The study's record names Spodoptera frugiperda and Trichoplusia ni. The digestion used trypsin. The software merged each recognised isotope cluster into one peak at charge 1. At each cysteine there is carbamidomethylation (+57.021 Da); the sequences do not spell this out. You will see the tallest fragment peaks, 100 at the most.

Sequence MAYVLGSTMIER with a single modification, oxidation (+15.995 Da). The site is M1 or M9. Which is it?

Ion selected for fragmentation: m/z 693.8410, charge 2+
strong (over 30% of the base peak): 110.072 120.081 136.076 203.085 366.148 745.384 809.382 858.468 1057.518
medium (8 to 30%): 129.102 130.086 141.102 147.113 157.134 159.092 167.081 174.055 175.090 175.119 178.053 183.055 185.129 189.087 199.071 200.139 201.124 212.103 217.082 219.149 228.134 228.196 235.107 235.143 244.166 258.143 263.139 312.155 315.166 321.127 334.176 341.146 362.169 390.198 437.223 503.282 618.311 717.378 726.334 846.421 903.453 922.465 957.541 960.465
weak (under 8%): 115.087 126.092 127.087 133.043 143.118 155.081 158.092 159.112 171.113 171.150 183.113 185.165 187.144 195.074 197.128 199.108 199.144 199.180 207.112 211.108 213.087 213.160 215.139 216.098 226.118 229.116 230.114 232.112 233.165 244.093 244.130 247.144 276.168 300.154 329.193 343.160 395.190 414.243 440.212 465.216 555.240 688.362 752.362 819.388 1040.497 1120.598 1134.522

Ion evidence (b2 at 203.085, b3 at 366.148 and y7 at 809.382) fits M9, not M1. The modification is assigned to M9: MAYVLGSTM[+15.9949]IER.

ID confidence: 0.99
Explained peaks:
m/z 175.119: y1
m/z 752.362: y6
m/z 809.382: y7
m/z 922.465: y8
m/z 203.085: b2
m/z 366.148: b3
m/z 465.216: b4
m/z 158.092: y1-NH3
m/z 688.362: y6-CH4SO
m/z 745.384: y7-CH4SO
m/z 858.468: y8-CH4SO
m/z 957.541: y9-CH4SO
m/z 1120.598: y10-CH4SO
m/z 175.090: a2
m/z 437.223: a4
m/z 258.143: int LGS
m/z 334.176: int AYV
m/z 136.076: Y immonium